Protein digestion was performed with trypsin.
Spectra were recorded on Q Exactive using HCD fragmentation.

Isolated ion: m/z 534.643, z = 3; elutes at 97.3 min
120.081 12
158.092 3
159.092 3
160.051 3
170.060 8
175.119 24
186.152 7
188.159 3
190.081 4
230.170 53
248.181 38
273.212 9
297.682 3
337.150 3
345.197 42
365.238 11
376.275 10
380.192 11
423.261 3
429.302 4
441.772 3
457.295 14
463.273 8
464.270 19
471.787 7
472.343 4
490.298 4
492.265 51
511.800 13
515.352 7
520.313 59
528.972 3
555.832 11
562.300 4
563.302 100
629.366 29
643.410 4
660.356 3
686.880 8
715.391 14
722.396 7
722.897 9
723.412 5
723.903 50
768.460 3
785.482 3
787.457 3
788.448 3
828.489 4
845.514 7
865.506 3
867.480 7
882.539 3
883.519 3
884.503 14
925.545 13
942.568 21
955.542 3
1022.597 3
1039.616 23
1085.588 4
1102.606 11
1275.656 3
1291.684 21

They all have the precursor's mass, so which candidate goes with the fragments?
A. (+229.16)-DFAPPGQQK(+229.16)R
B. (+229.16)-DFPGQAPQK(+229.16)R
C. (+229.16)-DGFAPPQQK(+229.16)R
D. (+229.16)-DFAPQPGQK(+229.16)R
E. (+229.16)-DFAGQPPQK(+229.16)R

Result: A, (+229.16)-DFAPPGQQK(+229.16)R. Matching the b and y ions to the spectrum gives 13 for A, 5 for B, 3 for C, 11 for D and 8 for E.

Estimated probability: 99%
Matched peaks: 175.119 = y1, 845.514 = y5, 423.261 = y5++, 942.568 = y6, 471.787 = y6++, 1039.616 = y7, 520.313 = y7++, 555.832 = y8++, 629.366 = y9++, 345.197 = b1, 492.265 = b2, 563.302 = b3, 660.356 = b4, 158.092 = y1-NH3, 515.352 = y2-NH3, 643.410 = y3-NH3, 828.489 = y5-NH3, 925.545 = y6-NH3, 463.273 = y6-NH3++, 1022.597 = y7-NH3, 511.800 = y7-NH3++, 464.270 = a2, 528.972 = prec-NH3+++, 380.192 = internal PPGQ, 768.460 = internal PGQQK(+229.16), 865.506 = internal PPGQQK(+229.16), 120.081 = F immonium, 230.170 = whole tag